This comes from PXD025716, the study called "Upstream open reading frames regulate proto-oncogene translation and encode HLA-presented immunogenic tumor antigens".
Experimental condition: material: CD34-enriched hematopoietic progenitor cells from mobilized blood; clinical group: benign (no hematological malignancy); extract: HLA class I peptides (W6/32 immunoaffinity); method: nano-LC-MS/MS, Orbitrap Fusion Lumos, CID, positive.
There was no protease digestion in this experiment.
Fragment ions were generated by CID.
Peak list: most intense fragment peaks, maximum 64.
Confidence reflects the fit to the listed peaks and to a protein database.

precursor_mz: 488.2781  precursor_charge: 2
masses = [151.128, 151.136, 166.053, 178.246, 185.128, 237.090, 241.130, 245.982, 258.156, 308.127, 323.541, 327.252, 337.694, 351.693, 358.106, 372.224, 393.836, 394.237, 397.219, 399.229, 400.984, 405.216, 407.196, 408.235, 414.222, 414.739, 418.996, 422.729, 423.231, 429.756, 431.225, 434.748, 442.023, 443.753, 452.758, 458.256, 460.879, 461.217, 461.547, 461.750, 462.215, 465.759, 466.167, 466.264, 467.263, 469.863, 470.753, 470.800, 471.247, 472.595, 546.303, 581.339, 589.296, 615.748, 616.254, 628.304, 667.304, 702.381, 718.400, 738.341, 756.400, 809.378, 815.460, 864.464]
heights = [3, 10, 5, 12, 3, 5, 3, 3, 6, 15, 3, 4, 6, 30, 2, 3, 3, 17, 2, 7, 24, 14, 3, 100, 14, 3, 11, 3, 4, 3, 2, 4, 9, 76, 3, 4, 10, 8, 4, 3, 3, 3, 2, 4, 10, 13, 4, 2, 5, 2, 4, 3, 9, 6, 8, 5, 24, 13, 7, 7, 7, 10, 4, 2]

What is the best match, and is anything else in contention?
#1 TRHGHLIAA (near certain, 99%)

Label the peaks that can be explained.
ion	m/z
y6+	581.339
y7+ +H	718.400
b2+ +TR	258.156
b5+ +HGH	589.296
b6+ +L	702.381
b6++	351.693
b7+ +I	815.460
b7++	408.235
b8++ +A	443.753
b2-NH3+	241.130
b7-H2O++	399.229
b8-H2O++	434.748
internal IA	185.128

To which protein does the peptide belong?
AP-3 complex subunit delta-1 (AP3D1, O14617), residues 431 to 439.

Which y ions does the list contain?
y6 and y7.

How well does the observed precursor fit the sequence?
The computed m/z is 488.2778; the error is therefore +0.7 ppm.

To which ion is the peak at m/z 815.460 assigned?
Ion: b7+. m/z: 815.460. Corresponds to the first 7 residues (TRHGHLI), charge 1+.